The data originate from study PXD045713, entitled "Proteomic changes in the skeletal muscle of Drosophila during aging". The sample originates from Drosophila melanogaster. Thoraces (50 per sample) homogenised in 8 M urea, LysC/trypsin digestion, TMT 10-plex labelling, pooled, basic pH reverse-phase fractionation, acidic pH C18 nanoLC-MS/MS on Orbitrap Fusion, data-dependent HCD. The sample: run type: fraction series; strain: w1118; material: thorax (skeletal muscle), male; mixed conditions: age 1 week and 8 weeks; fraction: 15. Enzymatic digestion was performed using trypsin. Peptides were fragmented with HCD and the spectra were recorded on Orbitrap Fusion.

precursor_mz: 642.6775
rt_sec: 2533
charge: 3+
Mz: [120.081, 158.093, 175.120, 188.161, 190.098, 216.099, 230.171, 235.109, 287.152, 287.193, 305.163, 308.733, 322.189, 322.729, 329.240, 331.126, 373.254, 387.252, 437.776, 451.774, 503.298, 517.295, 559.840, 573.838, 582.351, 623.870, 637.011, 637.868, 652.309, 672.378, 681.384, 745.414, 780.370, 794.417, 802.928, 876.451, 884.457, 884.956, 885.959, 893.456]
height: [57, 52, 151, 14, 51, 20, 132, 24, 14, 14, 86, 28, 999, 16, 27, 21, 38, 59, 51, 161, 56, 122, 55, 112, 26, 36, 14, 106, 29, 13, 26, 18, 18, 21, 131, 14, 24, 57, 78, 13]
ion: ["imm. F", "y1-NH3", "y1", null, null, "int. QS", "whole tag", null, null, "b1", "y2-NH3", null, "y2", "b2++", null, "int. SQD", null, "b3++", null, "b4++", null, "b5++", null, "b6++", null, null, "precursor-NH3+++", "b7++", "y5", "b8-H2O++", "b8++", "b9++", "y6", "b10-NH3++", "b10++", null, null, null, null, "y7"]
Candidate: [TMT6plex]-GK[TMT6plex]EEMLQSQDFR [firm, 99%]
Modifications: a TMT 6/10/11-plex tag on the N-terminus and a TMT 6/10/11-plex tag on K2; Precursor error: +1.3 ppm; Explained intensity: 80%; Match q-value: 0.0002; Stretches of unproven order: none